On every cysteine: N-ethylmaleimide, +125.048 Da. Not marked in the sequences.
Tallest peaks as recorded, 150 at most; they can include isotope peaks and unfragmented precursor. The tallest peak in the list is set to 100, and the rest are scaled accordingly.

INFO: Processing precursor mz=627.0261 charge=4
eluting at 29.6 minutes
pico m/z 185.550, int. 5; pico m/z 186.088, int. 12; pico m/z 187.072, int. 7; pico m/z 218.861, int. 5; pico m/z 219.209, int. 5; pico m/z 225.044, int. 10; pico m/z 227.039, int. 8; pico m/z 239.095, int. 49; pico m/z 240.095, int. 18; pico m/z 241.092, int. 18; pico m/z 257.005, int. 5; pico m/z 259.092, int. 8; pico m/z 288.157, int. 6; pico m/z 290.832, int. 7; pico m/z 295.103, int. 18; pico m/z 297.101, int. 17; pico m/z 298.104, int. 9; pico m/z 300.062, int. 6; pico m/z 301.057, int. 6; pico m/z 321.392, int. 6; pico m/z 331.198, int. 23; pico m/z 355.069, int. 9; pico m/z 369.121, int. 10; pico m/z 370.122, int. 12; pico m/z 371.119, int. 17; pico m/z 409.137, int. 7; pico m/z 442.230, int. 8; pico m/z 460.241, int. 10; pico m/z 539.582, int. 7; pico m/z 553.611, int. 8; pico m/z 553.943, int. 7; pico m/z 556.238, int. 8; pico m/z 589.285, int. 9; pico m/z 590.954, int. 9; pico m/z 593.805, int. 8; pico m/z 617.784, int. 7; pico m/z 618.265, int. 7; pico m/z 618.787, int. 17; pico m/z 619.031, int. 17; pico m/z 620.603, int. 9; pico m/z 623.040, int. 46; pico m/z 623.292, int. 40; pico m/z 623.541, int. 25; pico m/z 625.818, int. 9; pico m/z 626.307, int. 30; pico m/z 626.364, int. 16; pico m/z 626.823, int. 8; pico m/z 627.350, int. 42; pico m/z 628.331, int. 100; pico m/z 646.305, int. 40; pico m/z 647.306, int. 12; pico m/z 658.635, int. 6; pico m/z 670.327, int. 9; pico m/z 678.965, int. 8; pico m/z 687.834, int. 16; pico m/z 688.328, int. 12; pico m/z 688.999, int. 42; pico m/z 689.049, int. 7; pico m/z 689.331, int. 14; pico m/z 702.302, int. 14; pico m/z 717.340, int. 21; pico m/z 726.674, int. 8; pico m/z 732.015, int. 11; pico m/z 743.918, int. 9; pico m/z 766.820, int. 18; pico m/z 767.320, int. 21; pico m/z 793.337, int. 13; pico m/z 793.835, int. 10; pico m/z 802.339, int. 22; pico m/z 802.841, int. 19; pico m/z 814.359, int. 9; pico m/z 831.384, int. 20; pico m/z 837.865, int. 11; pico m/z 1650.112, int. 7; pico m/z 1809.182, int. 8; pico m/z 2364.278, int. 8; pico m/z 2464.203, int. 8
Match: EGEEKKDNSEQEEAANAGEEPSK, 0.90
Calculated mass: 2504.0787 Da; Backbone bonds with an ion: 10 of 22; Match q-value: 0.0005; Species: Drosophila melanogaster; Measured neutral mass: 2504.075 Da; Order not fixed by the main ion series: E1-G2, E3-E12, P21-K23
Peaks accounted for: 187.072 (b2+), 331.198 (y3+), 442.230 (y4-H2O+), 460.241 (y4+), 589.285 (y5+), 620.603 (b17+++), 646.305 (y6+), 647.306 (y6+ M+1), 702.302 (b12++), 717.340 (y7+), 766.820 (b13++), 767.320 (b13++ M+1), 793.337 (b14-H2O++), 793.835 (b14-H2O++ M+1), 802.339 (b14++), 802.841 (b14++ M+1), 814.359 (y8-NH3+), 831.384 (y8+), 837.865 (b15++)

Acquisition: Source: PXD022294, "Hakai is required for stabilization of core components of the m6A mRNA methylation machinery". The sample is from Drosophila melanogaster. The sample: strain: S2R+; material: cells; genotype: control knockdown (lacZ dsRNA). Protein digestion was performed with trypsin. The mass spectrometer used was Q Exactive Plus, with HCD as the fragmentation method.